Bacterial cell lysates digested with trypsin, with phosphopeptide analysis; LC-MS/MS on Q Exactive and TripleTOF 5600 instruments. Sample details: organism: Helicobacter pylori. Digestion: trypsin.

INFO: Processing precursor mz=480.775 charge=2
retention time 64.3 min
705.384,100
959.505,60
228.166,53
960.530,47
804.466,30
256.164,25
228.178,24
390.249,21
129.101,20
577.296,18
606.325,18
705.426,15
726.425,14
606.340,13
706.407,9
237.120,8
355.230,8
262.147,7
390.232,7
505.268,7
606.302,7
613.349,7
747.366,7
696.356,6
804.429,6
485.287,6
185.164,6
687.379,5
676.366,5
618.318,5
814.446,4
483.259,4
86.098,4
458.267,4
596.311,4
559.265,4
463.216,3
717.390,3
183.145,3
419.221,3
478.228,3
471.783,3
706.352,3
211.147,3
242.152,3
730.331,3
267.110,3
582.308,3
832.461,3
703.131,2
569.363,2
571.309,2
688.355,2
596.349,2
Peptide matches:
#1 [Carbamidomethyl]-VVVTDSRK: moderate, 75%
#2 other: very weak, 25%
Peak assignments: y3 (390.249), y4 (505.268), y5 (606.325), y6 (705.384), y7 (804.466), b2 (256.164), b3 (355.230), b5 (571.309), b7 (814.446), y6-H2O (687.379), y6-NH3 (688.355), a1 (129.101), a2 (228.166)